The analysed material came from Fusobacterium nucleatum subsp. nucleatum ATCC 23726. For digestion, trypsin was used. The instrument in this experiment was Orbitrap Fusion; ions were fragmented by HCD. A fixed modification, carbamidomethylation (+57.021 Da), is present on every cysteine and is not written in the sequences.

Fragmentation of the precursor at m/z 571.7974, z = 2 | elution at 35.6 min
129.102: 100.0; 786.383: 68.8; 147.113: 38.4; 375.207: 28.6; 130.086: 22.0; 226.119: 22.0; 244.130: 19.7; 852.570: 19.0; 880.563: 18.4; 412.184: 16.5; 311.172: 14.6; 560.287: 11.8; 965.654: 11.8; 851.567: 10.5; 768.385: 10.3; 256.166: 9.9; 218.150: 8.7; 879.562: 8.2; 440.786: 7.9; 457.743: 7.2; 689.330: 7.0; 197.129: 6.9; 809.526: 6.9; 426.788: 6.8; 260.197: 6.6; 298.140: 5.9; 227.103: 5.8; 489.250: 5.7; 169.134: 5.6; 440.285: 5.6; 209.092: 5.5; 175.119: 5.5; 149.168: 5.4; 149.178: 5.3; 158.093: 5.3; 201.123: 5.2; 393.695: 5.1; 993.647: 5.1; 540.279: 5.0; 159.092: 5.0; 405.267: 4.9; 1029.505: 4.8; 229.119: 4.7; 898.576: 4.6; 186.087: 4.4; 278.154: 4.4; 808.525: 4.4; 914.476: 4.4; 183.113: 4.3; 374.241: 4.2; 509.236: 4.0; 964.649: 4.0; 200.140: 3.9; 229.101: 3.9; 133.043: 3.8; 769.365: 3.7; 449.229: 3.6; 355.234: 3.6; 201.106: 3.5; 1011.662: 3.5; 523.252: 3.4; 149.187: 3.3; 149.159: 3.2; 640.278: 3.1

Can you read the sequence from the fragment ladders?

Taking the precursor at m/z 571.7974 with its charge of 2+, we get a neutral mass of 1141.580 Da.

Beginning at water plus a proton (19.018), read the y ions from the C-terminus:
y1 147.113: +128.095 = K
y2 278.154: +131.041 = M
y3 375.207: +97.053 = P
y4 489.250: +114.043 = N
y5 560.287: +71.037 = A
y6 689.330: +129.043 = E
y7 786.383: +97.053 = P
y8 914.476: +128.093 = K
y9 1029.505: +115.029 = D
Intact peptide (MH+) less the final y ion: 113.08 = L/I

The b-ion series, read from the N-terminus, with a start of 1.007 (one proton):
b2 229.119: +228.112 = a mass that would fit D + L/I, or E + V, or M + P
b? 768.385: +539.266 = an unresolved gap
What remains between the final b ion and the whole peptide (MH+, less water)? 356.19 = an unresolved gap

Peptide match IDKPEANPMK; calc. mass 1141.580 Da. The masses do not tell L from I, so that choice is not read from the ladders.

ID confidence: firm
Fragment assignments: 129.102 (y1-H2O); 786.383 (y7); 147.113 (y1); 375.207 (y3); 130.086 (y1-NH3); 412.184 (int. PEAN); 560.287 (y5); 768.385 (b7); 457.743 (y8^2); 689.330 (y6); 298.140 (int. PEA); 489.250 (y4); 201.123 (a2); 393.695 (y7^2); 1029.505 (y9); 229.119 (b2); 278.154 (y2); 914.476 (y8); 509.236 (int. PEANP); 449.229 (y8-NH3^2); 640.278 (int. PEANPM)